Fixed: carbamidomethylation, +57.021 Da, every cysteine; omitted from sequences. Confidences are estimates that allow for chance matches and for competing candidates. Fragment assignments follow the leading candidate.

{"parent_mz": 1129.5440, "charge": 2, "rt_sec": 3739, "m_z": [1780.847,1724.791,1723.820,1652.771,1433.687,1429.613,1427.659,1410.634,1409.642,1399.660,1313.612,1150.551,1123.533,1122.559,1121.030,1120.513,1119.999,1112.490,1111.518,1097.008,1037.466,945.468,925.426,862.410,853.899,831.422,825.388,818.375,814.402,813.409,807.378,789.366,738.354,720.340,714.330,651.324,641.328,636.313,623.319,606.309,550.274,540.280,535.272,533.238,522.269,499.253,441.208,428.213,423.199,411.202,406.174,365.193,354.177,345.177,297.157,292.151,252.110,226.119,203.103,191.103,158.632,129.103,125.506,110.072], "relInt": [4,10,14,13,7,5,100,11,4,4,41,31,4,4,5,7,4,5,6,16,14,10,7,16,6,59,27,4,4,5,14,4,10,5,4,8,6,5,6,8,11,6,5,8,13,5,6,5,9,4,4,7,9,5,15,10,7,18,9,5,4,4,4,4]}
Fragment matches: 191.103 [y(2)+ +TA], 292.151 [y(3)+ +T], 535.272 [y(6)+ +GSV], 606.309 [y(7)+ +A], 831.422 [y(9)+ +PQ], 945.468 [y(10)+ +N], 1433.687 [y(14)+], 252.110 [b(2)+ +HN], 365.193 [b(3)+ +I], 550.274 [b(5)+ +GQ], 651.324 [b(6)+ +T], 738.354 [b(7)+ +S], 825.388 [b(8)+ +S], 1037.466 [b(10)+ +PD], 1150.551 [b(11)+ +I], 1313.612 [b(12)+ +Y], 1427.659 [b(13)+ +N], 714.330 [b(13)++], 1652.771 [b(15)+ +PQ], 1723.820 [b(16)+ +A], 862.410 [b(16)++], 813.409 [y(9)-H2O+], 814.402 [y(9)-NH3+], 720.340 [b(7)-H2O+], 807.378 [b(8)-H2O+], 1409.642 [b(13)-H2O+], 1410.634 [b(13)-NH3+], 818.375 [b(15)-NH3++], 853.899 [b(16)-NH3++], 925.426 [b(18)-H2O++], 1122.559 [a(11)+], 1399.660 [a(13)+], 1121.030 [parent-NH3++], 203.103 [int TT], 226.119 [int PQ], 297.157 [int PQA], 345.177 [int GSVT], 354.177 [int PQAG], 411.202 [int NPQA], 441.208 [int PQAGS], 540.280 [int PQAGSV], 110.072 [immonium H]
Sequence: HNIGQTSSPDIYNPQAGSVTTA
Estimated confidence: 99%
Mods: none | Formula: C95H148N28O36 | Mass error: +5.5 ppm | Backbone bonds with an ion: 14 of 21 | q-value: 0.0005 | Precursor neutral mass: 2257.073 Da | Cleavage: one end was not made by the enzyme | Residues the ladder does not order: H1-N2, G4-Q5, P9-D10, P14-Q15, G17-V19, T21-A22

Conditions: Sample details: material: tempeh; extract: SDS lysate, S-Trap tryptic peptides. Protein digestion was performed with trypsin. Instrument and fragmentation method: Orbitrap Exploris 480, HCD.